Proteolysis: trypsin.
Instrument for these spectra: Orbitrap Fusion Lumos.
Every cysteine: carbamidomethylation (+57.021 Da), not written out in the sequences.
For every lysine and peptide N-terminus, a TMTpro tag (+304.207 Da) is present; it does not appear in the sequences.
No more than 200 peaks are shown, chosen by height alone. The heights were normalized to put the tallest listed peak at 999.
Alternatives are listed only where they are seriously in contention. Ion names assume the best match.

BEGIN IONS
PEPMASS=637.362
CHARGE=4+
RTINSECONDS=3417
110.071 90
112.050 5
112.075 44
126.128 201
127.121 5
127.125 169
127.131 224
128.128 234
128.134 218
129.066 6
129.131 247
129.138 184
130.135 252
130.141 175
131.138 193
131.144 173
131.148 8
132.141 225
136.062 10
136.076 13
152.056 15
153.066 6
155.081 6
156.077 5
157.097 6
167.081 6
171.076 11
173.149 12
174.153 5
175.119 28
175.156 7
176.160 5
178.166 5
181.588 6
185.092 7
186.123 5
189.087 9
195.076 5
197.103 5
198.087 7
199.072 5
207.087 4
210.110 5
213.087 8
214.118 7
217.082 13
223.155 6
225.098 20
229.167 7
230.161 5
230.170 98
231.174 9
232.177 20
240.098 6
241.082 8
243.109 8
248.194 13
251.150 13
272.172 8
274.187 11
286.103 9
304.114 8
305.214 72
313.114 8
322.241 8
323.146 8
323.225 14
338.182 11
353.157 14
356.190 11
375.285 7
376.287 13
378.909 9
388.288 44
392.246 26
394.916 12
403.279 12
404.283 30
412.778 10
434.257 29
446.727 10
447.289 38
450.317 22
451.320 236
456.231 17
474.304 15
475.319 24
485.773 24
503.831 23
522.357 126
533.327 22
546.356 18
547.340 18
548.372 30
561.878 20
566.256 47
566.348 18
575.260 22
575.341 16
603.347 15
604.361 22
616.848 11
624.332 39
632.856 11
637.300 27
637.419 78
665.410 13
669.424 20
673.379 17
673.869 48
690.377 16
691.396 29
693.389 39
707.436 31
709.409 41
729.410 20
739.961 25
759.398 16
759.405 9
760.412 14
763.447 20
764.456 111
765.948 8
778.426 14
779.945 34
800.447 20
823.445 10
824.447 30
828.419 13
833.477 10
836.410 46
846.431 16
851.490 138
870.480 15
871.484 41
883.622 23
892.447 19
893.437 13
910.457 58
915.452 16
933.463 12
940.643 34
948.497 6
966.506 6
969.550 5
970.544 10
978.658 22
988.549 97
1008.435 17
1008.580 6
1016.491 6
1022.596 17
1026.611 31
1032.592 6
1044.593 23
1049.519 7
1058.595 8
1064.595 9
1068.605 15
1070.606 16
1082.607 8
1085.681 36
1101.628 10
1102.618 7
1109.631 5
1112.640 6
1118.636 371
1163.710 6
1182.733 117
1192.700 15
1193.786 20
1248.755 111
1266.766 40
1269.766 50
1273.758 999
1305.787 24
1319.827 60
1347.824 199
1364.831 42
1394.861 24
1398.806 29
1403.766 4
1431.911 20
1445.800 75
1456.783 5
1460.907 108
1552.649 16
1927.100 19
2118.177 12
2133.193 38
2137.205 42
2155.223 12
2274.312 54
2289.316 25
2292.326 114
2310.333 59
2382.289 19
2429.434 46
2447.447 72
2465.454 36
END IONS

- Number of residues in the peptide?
  The peptide has 16 residues.

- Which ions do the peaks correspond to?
  y(1) +K 451.32 | y(2) +A 522.36 | y(4) +GQ 707.44 | y(5) +G 764.46 | y(6) +S 851.49 | y(7) +H 988.55 | y(8) +I 1101.63 | b(1) +S 392.25 | b(2)++ +K 412.78 | b(5)++ +S[+79.9663]IQ 616.85 | b(7)++ +GG 673.87 | b(8) +V 1445.80 | b(9)++ +I 779.95 | y(6)-H2O 833.48 | y(7)-H2O 970.54 | y(7)-H2O++ 485.77 | b(3)-H3PO4++ 447.29 | b(4)-H3PO4++ 503.83 | b(7)-H3PO4 1248.76 | b(8)-H3PO4 1347.82 | b(9)-H3PO4 1460.91 | b(14)-H3PO4 1927.10 | precursor-H2O++++ 632.86 | internal-GGV 214.12 | internal-QGG 243.11 | internal-IHS 338.18 | internal-IQGG 356.19 | immonium H 110.07 | whole tag 305.21 | reporter 126.13 | reporter 127.12 | reporter 127.13 | reporter 127.13 | reporter 128.13 | reporter 128.13 | reporter 129.13 | reporter 129.14 | reporter 130.14 | reporter 130.14 | reporter 131.14 | reporter 131.14 | reporter 131.15 | reporter 132.14

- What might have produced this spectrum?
  SKS[+79.9663]IQGGVIHSGGQAK, probability 95%

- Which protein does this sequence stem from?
  Rho guanine nucleotide exchange factor 5 (Arhgef5, E9Q7D5), residues 849 to 864.